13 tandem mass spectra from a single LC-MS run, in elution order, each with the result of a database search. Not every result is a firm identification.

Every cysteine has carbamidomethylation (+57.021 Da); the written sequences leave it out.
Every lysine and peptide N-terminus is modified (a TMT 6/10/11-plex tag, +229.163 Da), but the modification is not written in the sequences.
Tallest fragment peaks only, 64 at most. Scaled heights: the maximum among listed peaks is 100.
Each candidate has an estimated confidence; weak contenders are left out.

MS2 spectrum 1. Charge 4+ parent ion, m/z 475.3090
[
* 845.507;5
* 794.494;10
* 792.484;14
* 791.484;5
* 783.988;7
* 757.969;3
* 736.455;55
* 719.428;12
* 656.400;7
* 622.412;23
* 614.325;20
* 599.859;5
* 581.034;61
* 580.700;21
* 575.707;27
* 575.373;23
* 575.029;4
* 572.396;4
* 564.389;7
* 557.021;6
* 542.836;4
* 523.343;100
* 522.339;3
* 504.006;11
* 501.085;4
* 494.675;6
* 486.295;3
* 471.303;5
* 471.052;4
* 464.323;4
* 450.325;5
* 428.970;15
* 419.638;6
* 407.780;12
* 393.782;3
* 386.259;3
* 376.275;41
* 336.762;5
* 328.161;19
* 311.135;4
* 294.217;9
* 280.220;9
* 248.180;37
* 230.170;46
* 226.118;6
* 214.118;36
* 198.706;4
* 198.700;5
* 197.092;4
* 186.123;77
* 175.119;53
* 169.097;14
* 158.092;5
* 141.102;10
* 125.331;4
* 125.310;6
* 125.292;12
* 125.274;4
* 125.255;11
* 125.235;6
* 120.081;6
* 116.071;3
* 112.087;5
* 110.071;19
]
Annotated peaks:
- y1 +R, 175.12
- y5, 614.33
- y6++ +K, 486.30
- y7++ +I, 542.84
- y8++ +N, 599.86
- y9++ +I, 656.40
- b1++ +K, 294.22
- b3++ +IN, 407.78
- b4++ +I, 464.32
- b5+++ +K, 428.97
- b7+++ +PQ, 504.01
- b9+++ +VD, 575.37
- y1-NH3, 158.09
- precursor-NH3++++, 471.05
- imm(R-NH3), 112.09
- cleaved tag, 230.17
- precursor-NH3++++ M+1, 471.30
- b9+++ M+1, 575.71
Peptide: KINIKPQVDR
Conf.: secure
Mods: only the fixed ones | From protein: Adenosylhomocysteinase (LOC115557320, A0A8C5FCP0) | Order not shown by the fragments: P6-Q7, V8-D9

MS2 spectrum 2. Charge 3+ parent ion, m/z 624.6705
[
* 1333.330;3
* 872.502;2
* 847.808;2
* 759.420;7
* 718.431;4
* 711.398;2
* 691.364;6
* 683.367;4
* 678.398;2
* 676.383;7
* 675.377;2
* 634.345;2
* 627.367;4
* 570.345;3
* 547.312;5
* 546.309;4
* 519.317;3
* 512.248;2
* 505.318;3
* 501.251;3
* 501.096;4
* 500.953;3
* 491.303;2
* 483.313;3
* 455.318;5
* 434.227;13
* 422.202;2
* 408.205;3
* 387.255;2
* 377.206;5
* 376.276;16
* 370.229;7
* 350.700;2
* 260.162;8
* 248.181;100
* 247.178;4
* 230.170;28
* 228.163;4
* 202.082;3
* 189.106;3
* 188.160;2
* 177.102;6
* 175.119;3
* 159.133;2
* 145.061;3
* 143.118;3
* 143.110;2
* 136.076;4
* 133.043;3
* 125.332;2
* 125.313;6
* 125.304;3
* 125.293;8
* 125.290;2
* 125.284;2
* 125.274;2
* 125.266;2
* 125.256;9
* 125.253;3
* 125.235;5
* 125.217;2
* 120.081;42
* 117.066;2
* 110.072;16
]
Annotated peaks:
- y1 +K, 376.28
- y2 +D, 491.30
- y4 +NL, 718.43
- b3 +NTT, 546.31
- b4 +H, 683.37
- b5++ +C, 422.20
- b10++, 691.36
- b7-H2O++, 512.25
- imm(H), 110.07
- imm(C(cam)), 133.04
- cleaved tag, 230.17
Peptide: NTTHCPTINLDK
Conf.: uncertain

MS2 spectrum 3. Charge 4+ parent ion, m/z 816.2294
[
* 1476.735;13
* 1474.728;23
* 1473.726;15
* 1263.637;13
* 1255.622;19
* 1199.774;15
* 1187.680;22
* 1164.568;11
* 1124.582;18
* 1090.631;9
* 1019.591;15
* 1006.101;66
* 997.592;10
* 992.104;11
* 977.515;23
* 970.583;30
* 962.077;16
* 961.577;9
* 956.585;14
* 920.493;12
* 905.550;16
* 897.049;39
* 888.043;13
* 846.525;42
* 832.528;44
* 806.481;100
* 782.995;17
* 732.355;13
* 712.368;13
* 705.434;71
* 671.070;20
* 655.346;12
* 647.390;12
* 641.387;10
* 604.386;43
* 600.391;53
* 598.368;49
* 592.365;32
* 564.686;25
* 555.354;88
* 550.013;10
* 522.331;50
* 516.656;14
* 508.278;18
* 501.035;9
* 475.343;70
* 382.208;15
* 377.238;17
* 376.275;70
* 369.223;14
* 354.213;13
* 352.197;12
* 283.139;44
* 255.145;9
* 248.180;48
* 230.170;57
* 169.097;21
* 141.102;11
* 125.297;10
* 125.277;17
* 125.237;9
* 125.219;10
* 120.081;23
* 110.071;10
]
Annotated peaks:
- y1 +K, 376.28
- y2 +V, 475.34
- y3 +E, 604.39
- y4 +T, 705.43
- y5 +T, 806.48
- y6 +V, 905.55
- y7 +N, 1019.59
- y8 +A, 1090.63
- y9 +P, 1187.68
- b7, 1199.77
- b7++, 600.39
- internal PAN, 283.14
- internal PANV, 382.21
- imm(F), 120.08
- cleaved tag, 230.17
Peptide: VETGILKPNM[Oxidation]VVTFAPANVTTEVK
Conf.: probable
Mods: oxidation on M10 | Order not shown by the fragments: V1-K7, P8-A15
Another precursor seems to contribute: FMFGPGPSNVPPR (2+), giving y3 369.22, b2 508.28, b3 655.35, b4 712.37, y9 920.49, y10 977.52, y11 1124.58, b9 1164.57, y12 1255.62, b10 1263.64

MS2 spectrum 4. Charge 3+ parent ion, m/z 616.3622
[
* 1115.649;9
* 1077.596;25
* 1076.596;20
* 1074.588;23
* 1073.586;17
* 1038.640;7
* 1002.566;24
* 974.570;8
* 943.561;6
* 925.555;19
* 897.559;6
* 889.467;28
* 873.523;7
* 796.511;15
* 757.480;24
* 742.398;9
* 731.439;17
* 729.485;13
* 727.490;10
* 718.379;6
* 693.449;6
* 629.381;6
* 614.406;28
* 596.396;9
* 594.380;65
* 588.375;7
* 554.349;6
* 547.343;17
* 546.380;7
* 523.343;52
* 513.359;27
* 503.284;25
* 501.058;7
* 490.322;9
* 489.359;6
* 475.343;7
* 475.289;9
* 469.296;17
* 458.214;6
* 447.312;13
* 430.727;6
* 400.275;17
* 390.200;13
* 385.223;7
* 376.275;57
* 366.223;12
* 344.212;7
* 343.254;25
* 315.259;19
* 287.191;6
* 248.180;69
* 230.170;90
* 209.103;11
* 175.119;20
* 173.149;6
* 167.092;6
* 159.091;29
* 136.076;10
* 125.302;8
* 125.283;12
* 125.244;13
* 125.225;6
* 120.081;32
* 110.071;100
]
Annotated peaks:
- y1 +K, 376.28
- y2 +A, 447.31
- b4, 629.38
- cleaved tag, 230.17
Peptide: SAQLCAAALATLAK
Conf.: outside chance

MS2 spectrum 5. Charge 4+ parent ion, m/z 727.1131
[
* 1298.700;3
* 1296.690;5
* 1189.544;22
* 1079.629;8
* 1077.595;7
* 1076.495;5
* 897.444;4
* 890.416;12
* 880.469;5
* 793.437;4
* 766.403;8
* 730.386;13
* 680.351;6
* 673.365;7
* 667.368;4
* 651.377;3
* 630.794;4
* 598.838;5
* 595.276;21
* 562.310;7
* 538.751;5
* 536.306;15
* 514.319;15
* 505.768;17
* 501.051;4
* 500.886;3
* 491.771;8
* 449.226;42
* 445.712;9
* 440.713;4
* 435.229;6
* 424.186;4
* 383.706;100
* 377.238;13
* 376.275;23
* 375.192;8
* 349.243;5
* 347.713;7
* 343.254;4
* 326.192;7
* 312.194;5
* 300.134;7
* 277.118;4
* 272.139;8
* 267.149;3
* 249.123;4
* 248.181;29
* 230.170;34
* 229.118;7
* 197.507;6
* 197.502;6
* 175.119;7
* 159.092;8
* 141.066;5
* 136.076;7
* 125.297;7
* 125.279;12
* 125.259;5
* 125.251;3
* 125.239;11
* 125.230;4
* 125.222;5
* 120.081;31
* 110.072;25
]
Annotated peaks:
- y1 +K, 376.28
- y2 +C, 536.31
- y3 +H, 673.37
- y4 +G, 730.39
- y5 +C, 890.42
- y5++, 445.71
- y6 +W, 1076.50
- y6++, 538.75
- y7 +P[Oxidation], 1189.54
- y7++, 595.28
- y8++ +A, 630.79
- b1 +I, 343.25
- b3 +GN, 514.32
- b4 +H, 651.38
- b4++, 326.19
- b5 +D, 766.40
- b5++, 383.71
- b6 +M, 897.44
- b6++, 449.23
- b7++ +I, 505.77
- b8++ +L, 562.31
- b5-NH3++, 375.19
- b6-NH3++, 440.71
- internal VE, 229.12
- internal EF-CO, 249.12
- internal P[Oxidation]W-CO, 272.14
- internal EF, 277.12
- internal P[Oxidation]W, 300.13
- internal EFF, 424.19
- imm(H), 110.07
- imm(F), 120.08
- imm(W), 159.09
- cleaved tag, 230.17
Peptide: IGNHDMILVEFFAP[Oxidation]WCGHCK
Conf.: probable
Mods: oxidation on P14 | From protein: Protein disulfide-isomerase (pdia3, A0A8C5FBY0) | Order not shown by the fragments: G2-N3, V9-F12

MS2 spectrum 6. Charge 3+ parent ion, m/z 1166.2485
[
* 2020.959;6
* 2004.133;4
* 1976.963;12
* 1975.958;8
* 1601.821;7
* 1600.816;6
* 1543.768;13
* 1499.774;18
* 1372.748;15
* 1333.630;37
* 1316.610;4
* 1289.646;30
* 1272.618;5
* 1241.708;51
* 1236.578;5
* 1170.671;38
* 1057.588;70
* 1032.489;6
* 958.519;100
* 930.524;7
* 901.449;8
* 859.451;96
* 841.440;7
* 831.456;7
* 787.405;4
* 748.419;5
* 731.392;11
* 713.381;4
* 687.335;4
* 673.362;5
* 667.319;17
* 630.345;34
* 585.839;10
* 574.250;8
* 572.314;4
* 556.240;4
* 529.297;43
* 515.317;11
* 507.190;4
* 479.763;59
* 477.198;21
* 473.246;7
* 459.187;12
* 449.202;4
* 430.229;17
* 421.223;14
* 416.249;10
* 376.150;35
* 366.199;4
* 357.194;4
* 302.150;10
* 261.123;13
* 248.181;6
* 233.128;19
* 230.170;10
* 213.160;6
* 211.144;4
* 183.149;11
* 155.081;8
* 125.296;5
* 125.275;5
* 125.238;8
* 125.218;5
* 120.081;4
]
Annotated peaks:
- b1 +W, 416.25
- b2 +V, 515.32
- b3 +D, 630.35
- b4 +T, 731.39
- b5 +Q, 859.45
- b6 +V, 958.52
- b7 +V, 1057.59
- b8 +L, 1170.67
- b9 +A, 1241.71
- y4-CH4SO, 473.25
- y5-CH4SO, 572.31
- b4-H2O, 713.38
- b5-H2O, 841.44
- a5, 831.46
- a6, 930.52
- internal PG, 155.08
- internal VL, 213.16
- internal PY-CO, 233.13
- internal PY, 261.12
- internal PYD, 376.15
- internal PYDT, 477.20
- internal PYDTP, 574.25
- cleaved tag, 230.17
Peptide: WVDTQVVLAM[Oxidation]PYDTPVPGYRNNVVNTM[Oxidation]R
Conf.: favoured
Other possibilities: WVDTQVVLAMPYDTPVP[Oxidation]GYRNNVVNTM[Oxidation]R (outside chance)
From protein: Glycogen phosphorylase, muscle form (PYGM, P00489)

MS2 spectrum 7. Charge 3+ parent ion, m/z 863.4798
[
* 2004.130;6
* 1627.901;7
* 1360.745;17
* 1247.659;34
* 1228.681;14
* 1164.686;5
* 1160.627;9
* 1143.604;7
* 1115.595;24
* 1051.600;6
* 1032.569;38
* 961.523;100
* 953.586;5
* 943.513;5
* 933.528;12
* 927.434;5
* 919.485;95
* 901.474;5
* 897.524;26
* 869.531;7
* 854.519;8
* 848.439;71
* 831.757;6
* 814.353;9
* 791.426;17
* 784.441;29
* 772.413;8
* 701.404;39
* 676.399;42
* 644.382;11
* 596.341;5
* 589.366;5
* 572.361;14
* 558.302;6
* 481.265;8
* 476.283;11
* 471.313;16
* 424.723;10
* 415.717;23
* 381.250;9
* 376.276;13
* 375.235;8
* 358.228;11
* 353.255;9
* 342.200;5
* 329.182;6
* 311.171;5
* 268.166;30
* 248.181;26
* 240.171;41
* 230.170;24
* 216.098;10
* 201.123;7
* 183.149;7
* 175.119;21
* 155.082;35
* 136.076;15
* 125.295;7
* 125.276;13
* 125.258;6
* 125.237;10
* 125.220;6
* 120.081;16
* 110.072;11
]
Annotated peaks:
- y1 +R, 175.12
- y3 +SL, 375.24
- y4 +T, 476.28
- y5 +L, 589.37
- y6 +S, 676.40
- y7 +D, 791.43
- y9 +GA, 919.49
- y10 +L, 1032.57
- y11 +Q, 1160.63
- y12 +S, 1247.66
- y13 +L, 1360.75
- y16 +PGI, 1627.90
- b1 +Q, 358.23
- b2 +L, 471.31
- b3 +T, 572.36
- b4 +E, 701.40
- b5 +M[Oxidation], 848.44
- b6 +L, 961.52
- b8 +PG, 1115.60
- b9 +I, 1228.68
- y9-H2O, 901.47
- y11-NH3, 1143.60
- b5-CH4SO, 784.44
- b6-CH4SO, 897.52
- b6-H2O, 943.51
- b8-CH4SO, 1051.60
- b9-CH4SO, 1164.69
- a6, 933.53
- internal PG, 155.08
- internal LS, 201.12
- internal SQ, 216.10
- internal LPG, 268.17
- internal LSQ-H2O, 311.17
- internal LSQ, 329.18
- internal LPGI, 381.25
- internal PGILSQ, 596.34
- cleaved tag, 230.17
Peptide: QLTEM[Oxidation]LPGILSQLGADSLTSLR
Conf.: secure
Mods: oxidation on M5 | Order not shown by the fragments: P7-G8, G14-A15, S20-L21

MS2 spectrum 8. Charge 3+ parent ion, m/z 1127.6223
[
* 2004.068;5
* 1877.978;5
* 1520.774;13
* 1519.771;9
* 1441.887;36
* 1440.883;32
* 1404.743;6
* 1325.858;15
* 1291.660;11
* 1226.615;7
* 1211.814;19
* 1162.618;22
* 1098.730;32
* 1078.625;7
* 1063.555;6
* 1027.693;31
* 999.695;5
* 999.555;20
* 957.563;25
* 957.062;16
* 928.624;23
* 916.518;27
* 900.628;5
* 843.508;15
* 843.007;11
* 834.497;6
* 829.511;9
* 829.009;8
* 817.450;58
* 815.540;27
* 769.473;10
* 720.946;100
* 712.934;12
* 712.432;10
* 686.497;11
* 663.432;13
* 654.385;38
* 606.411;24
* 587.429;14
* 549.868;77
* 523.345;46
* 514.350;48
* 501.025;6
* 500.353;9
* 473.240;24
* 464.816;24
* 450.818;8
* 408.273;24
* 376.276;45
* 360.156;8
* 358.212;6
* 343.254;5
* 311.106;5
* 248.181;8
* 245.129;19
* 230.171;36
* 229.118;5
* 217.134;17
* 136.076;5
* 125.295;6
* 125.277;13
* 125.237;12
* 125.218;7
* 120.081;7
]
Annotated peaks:
- y1 +K, 376.28
- y2 +F, 523.35
- y3 +M, 654.39
- y4 +Y, 817.45
- y5 +V, 916.52
- y6 +M[Oxidation], 1063.56
- y7 +Y, 1226.62
- b1 +K, 587.43
- b2 +V, 686.50
- b3 +E, 815.54
- b3++, 408.27
- b4 +I, 928.62
- b4++, 464.82
- b5 +V, 1027.69
- b5++, 514.35
- b6 +A, 1098.73
- b6++, 549.87
- b7 +I, 1211.81
- b7++, 606.41
- b8 +N, 1325.86
- b8++, 663.43
- b9 +D, 1440.88
- b9++, 720.95
- b10++ +P, 769.47
- b11++ +F, 843.01
- b13++ +ID, 957.06
- y6-CH4SO, 999.56
- y7-CH4SO, 1162.62
- y8-CH4SO, 1291.66
- y9-CH4SO, 1404.74
- y10-CH4SO, 1519.77
- b9-NH3++, 712.43
- b11-NH3++, 834.50
- a4, 900.63
- a5, 999.70
- internal PF-CO, 217.13
- internal VE, 229.12
- internal PF, 245.13
- internal YM[Oxidation], 311.11
- internal PFI, 358.21
- internal DPF, 360.16
- internal DPFI, 473.24
- imm(F), 120.08
- imm(Y), 136.08
- cleaved tag, 230.17
- b9-NH3++ M+1, 712.93
- b11++ M+1, 843.51
- b13++ M+1, 957.56
- b9 M+1, 1441.89
- y10-CH4SO M+1, 1520.77
Peptide: KVEIVAINDPFIDLEYM[Oxidation]VYMFK
Conf.: secure
Mods: oxidation on M17 | From protein: Glyceraldehyde-3-phosphate dehydrogenase (gapdh, A0A8C4ZDS6) | Order not shown by the fragments: I12-D13, L14-E15

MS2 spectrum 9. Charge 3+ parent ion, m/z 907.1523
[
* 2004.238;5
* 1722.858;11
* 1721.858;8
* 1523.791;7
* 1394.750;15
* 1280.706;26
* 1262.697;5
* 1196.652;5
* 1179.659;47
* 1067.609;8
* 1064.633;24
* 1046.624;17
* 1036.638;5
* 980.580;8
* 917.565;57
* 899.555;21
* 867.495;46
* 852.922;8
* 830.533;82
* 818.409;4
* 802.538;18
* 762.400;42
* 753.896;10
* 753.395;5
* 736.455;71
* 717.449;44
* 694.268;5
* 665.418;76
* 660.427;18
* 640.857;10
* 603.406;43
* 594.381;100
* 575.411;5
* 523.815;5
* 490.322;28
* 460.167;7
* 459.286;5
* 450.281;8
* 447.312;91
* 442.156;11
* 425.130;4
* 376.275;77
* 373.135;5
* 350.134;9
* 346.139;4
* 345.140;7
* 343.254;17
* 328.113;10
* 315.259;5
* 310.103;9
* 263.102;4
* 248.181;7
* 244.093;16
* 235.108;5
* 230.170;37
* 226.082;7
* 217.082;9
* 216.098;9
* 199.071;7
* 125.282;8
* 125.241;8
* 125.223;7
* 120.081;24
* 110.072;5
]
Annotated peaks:
- y1 +K, 376.28
- y2 +A, 447.31
- y3 +F, 594.38
- y4 +A, 665.42
- y5 +A, 736.46
- y6 +M, 867.50
- y7 +L, 980.58
- y8 +S, 1067.61
- y9 +E, 1196.65
- b1 +L, 343.25
- b2 +F, 490.32
- b3 +I, 603.41
- b4 +G, 660.43
- b5 +G, 717.45
- b6 +L, 830.53
- b7 +S, 917.57
- b8 +F, 1064.63
- b9 +D, 1179.66
- b10 +T, 1280.71
- b11 +N, 1394.75
- b12 +E, 1523.79
- b7-H2O, 899.56
- b8-H2O, 1046.62
- b10-H2O, 1262.70
- b14-H2O, 1721.86
- a1, 315.26
- a3, 575.41
- a6, 802.54
- a8, 1036.64
- internal DT-H2O, 199.07
- internal TN, 216.10
- internal DT, 217.08
- internal NE-H2O, 226.08
- internal SF, 235.11
- internal NE, 244.09
- internal FD, 263.10
- internal TNE, 345.14
- internal SFD, 350.13
- internal NEE, 373.14
- internal DTNE, 460.17
- imm(F), 120.08
- cleaved tag, 230.17
- b14-H2O M+1, 1722.86
Peptide: LFIGGLSFDTNEESLMAAFAK
Conf.: secure
Mods: only the fixed ones | Order not shown by the fragments: none

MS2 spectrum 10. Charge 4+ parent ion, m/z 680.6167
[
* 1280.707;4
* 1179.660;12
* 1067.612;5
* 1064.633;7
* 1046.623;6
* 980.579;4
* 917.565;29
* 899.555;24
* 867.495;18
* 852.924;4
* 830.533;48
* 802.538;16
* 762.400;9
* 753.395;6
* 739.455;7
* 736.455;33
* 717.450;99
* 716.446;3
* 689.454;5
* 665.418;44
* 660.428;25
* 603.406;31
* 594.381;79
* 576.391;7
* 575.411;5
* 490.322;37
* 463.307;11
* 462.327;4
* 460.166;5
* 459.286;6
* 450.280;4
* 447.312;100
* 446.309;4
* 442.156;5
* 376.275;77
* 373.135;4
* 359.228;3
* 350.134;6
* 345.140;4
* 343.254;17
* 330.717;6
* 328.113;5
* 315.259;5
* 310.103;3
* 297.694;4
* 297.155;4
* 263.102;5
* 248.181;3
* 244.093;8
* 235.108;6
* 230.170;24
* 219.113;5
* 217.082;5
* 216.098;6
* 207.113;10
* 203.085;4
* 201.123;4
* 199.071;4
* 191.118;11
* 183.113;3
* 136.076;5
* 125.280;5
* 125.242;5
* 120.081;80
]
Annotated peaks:
- y1 +K, 376.28
- y2 +A, 447.31
- y3 +F, 594.38
- y3++, 297.69
- y4 +A, 665.42
- y5 +A, 736.46
- y6 +M, 867.50
- y7 +L, 980.58
- y8 +S, 1067.61
- b1 +L, 343.25
- b2 +F, 490.32
- b3 +I, 603.41
- b4 +G, 660.43
- b5 +G, 717.45
- b6 +L, 830.53
- b7 +S, 917.57
- b8 +F, 1064.63
- b9 +D, 1179.66
- b10 +T, 1280.71
- b7-H2O, 899.56
- b8-H2O, 1046.62
- a1, 315.26
- a2, 462.33
- a3, 575.41
- a5, 689.45
- a6, 802.54
- internal LS-H2O, 183.11
- internal AF-CO, 191.12
- internal DT-H2O, 199.07
- internal LS, 201.12
- internal MA, 203.09
- internal SF-CO, 207.11
- internal TN, 216.10
- internal DT, 217.08
- internal AF, 219.11
- internal SF, 235.11
- internal NE, 244.09
- internal FD, 263.10
- internal TNE, 345.14
- internal SFD, 350.13
- internal NEE, 373.14
- internal DTNE, 460.17
- imm(F), 120.08
- cleaved tag, 230.17
Peptide: LFIGGLSFDTNEESLMAAFAK
Conf.: secure
Mods: only the fixed ones | Order not shown by the fragments: N11-E13

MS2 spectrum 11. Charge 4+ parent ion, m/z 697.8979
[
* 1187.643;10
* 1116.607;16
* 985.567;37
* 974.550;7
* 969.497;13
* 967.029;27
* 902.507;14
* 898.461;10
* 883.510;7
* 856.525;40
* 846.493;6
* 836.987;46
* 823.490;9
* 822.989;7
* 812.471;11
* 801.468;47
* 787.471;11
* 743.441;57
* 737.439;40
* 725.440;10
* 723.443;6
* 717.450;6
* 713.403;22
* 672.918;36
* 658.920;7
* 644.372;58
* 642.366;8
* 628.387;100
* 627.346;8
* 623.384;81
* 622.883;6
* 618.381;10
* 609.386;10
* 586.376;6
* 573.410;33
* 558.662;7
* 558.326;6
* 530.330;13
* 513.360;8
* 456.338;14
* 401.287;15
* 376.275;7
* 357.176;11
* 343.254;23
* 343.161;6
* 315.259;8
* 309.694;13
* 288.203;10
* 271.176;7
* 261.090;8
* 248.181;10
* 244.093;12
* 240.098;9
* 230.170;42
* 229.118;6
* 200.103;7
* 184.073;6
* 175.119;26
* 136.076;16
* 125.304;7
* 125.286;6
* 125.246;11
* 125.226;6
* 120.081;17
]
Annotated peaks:
- y1 +R, 175.12
- y2 +L, 288.20
- y3 +I, 401.29
- y4 +E, 530.33
- y5 +N, 644.37
- y6 +V, 743.44
- y7 +L, 856.53
- y8 +E, 985.57
- y9 +M, 1116.61
- y10 +A, 1187.64
- b1 +I, 343.25
- b2 +I, 456.34
- b3 +G, 513.36
- b4 +D, 628.39
- b5 +P, 725.44
- b7++ +YK, 623.38
- b8++ +V, 672.92
- b9++ +E, 737.44
- b10++ +Q, 801.47
- b11++ +A, 836.99
- b12++ +M, 902.51
- b13++ +E, 967.03
- y2-NH3, 271.18
- y5-NH3, 627.35
- a1, 315.26
- internal QA, 200.10
- internal VE, 229.12
- internal NE, 244.09
- internal ME, 261.09
- internal VNE, 343.16
- internal VEQ, 357.18
- internal KVE, 586.38
- internal PYK, 618.38
- internal PYKV, 717.45
- internal PYKVE, 846.49
- internal PYKVEQ, 974.55
- imm(Y), 136.08
- cleaved tag, 230.17
Peptide: IIGDPYKVEQAMELVNEILR
Conf.: secure
Mods: only the fixed ones | From protein: K Homology domain-containing protein (A0A8C4YYV6) | Order not shown by the fragments: Y6-K7
Another precursor seems to contribute: LSPDAVAQLAFQMGFLR (3+), giving b4 642.37, b5 713.40, b6 812.47, b7 883.51, y7 898.46, y8 969.50

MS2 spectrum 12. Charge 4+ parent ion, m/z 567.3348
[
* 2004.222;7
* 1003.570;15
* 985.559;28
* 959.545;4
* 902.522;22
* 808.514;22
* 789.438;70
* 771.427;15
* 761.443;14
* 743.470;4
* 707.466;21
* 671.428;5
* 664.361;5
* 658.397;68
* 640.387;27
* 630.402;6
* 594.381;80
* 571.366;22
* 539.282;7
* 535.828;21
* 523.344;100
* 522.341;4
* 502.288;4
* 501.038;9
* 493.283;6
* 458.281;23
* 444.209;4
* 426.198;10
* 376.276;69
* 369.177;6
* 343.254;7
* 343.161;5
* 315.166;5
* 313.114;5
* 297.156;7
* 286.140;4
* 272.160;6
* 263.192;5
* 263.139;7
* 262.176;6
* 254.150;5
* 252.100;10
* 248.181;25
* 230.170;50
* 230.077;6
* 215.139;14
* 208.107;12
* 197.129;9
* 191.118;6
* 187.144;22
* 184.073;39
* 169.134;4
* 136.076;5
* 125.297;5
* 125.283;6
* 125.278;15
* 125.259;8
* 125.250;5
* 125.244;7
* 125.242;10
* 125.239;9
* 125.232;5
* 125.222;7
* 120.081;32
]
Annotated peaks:
- y1 +K, 376.28
- y2 +F, 523.34
- y2++, 262.18
- y3 +A, 594.38
- y4 +L, 707.47
- y5 +T, 808.51
- b1 +I, 343.25
- b2 +D, 458.28
- b3 +L, 571.37
- b4 +S, 658.40
- b5 +M, 789.44
- b6 +L, 902.52
- b7 +T, 1003.57
- b4-H2O, 640.39
- b5-H2O, 771.43
- b7-H2O, 985.56
- a4, 630.40
- a5, 761.44
- internal LT-CO, 187.14
- internal LT-H2O, 197.13
- internal LT, 215.14
- internal GDG, 230.08
- internal TIG-H2O, 254.15
- internal TIG, 272.16
- internal IGD, 286.14
- internal IGDG, 343.16
- imm(F), 120.08
- cleaved tag, 230.17
Peptide: IDLSMLTIGDGLTLAFK
Conf.: secure
Mods: only the fixed ones | From protein: Catechol-O-methyltransferase domain containing 1 (COMTD1, A0A8C4ZGN4) | Order not shown by the fragments: I8-L12

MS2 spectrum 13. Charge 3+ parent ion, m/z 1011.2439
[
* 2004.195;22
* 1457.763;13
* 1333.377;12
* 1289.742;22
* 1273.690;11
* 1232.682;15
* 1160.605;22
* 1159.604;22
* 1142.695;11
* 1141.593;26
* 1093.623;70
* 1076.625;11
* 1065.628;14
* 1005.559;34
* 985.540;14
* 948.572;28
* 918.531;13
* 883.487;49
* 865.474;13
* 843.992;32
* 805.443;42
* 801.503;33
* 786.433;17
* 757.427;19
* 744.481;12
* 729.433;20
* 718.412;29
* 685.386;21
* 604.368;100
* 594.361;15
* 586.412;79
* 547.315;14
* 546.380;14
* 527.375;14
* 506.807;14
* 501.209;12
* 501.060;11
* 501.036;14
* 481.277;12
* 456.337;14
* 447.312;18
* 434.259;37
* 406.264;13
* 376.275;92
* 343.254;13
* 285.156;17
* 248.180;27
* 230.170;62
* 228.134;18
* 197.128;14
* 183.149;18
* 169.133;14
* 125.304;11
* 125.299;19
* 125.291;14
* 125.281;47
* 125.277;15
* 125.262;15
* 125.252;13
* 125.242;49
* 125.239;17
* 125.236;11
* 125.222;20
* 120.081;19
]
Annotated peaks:
- y1 +K, 376.28
- y3 +PM, 604.37
- y4 +N, 718.41
- y5 +S, 805.44
- y6 +L, 918.53
- y7 +S, 1005.56
- y9 +NL, 1232.68
- b2 +GF, 434.26
- b5 +PPG, 685.39
- b7 +PT, 883.49
- b9 +PL, 1093.62
- b11 +PV, 1289.74
- b7-H2O, 865.47
- a2, 406.26
- a9, 1065.63
- internal LGN, 285.16
- internal PVLGN, 481.28
- internal PVLGNL, 594.36
- imm(F), 120.08
- cleaved tag, 230.17
Peptide: GFPPGPTPLPVLGNLLNLSLSNPMK
Conf.: probable
Mods: only the fixed ones | Order not shown by the fragments: G1-F2, P3-G5, P6-T7, P8-L9, P10-V11, L12-L16, N17-L18, P23-M24

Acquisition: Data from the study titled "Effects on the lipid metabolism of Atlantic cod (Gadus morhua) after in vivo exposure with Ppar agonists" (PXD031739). Material from Gadus morhua was analysed. Sample details: material: liver. Proteins were proteolysed with trypsin. Data were collected with HCD fragmentation on Q Exactive.